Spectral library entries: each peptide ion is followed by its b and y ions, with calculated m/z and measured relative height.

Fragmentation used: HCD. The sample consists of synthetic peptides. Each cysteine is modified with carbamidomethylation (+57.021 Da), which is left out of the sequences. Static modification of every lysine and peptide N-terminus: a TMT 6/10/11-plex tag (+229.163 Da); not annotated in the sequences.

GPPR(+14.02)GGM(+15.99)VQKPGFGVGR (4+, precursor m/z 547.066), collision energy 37
175.1190 39 y1
232.1404 6 y2
287.1917 27 b1
326.2106 24 b4++
345.1901 15 y7++
384.2444 10 b2
388.2303 16 y4
499.6306 33 b10+++
506.2840 7 b8++
523.8190 100 y8++
531.9815 11 b11+++
535.2987 14 y5
550.9886 3 b12+++
570.3133 10 b9++
587.8483 46 y9++
592.3202 12 y6
619.0186 26 b14+++
633.6910 10 y16+++
637.3826 41 y10++
652.0414 14 b15+++
671.0486 28 b16+++
689.3729 100 y7
767.9217 15 y13++

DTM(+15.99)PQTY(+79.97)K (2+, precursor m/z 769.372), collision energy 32
345.1971 77 b1
376.2757 28 y1
446.2448 47 b2
473.2358 17 y5++
593.2802 85 b3
619.3054 18 y2
690.3330 3 b4
818.3916 6 b5
945.4644 100 y5
1092.4998 3 y6
1162.4689 4 b7
1193.5475 7 y7

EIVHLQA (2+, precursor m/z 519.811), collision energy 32
218.1135 14 y2
331.1976 5 y3
354.7157 100 b4++
359.2128 5 b1
411.2578 23 b5++
468.2565 3 y4
472.2969 12 b2
475.2870 32 b6++
571.3653 59 b3
708.4242 43 b4
821.5082 11 b5

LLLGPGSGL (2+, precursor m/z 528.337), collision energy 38
132.1019 17 y1
189.1234 22 y2
276.1554 5 y3
343.2543 26 b1
430.2296 10 y5
456.3383 52 b2
487.2511 3 y6
569.4224 48 b3
626.4438 100 b4
723.4966 1 b5
780.5181 15 b6
867.5501 8 b7
924.5716 6 b8

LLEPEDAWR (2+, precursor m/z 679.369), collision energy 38
175.1190 52 y1
343.2543 55 b1
361.1983 7 y2
432.2354 100 y3
456.3383 32 b2
547.2623 16 y4
585.3809 72 b3
676.3049 2 y5
682.4337 3 b4
773.3577 46 y6
811.4763 7 b5
902.4003 8 y7
926.5032 34 b6
997.5403 13 b7
1015.4843 15 y8
1183.6196 4 b8

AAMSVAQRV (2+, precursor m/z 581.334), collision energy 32
301.2073 57 b1
372.2444 43 b2
503.2849 29 b3
522.7947 100 b8++
590.3170 57 b4
659.3835 29 y6
689.3854 86 b5
760.4225 71 b6
790.4240 29 y7
861.4611 57 y8
888.4811 29 b7

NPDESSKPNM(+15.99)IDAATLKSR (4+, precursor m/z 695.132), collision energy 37
175.1190 10 y1
344.2131 47 b1
366.7501 3 y4++
417.2740 3 y5++
452.7925 3 y6++
488.3111 100 y7++
545.8245 3 y8++
556.2928 23 b3
602.3666 7 y9++
608.8323 50 b7++
685.3354 7 b4
714.3802 10 b9++
741.4120 3 y16+++
781.4321 3 y12++
812.1052 3 y18+++
901.9534 3 b12++
975.6149 3 y7
1090.6418 3 y8

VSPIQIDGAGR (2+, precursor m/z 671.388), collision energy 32
175.1190 8 y1
232.1404 1 y2
303.1775 1 y3
329.2386 34 b1
360.1990 100 y4
416.2707 29 b2
463.7563 1 y9++
475.2259 4 y5
507.2724 2 y10++
513.3234 1 b3
588.3100 3 y6
626.4075 12 b4
716.3686 5 y7
754.4661 19 b5
829.4526 2 y8
867.5501 7 b6
926.5054 27 y9
982.5771 57 b7
1013.5374 46 y10
1039.5985 3 b8
1110.6356 4 b9
1167.6571 6 b10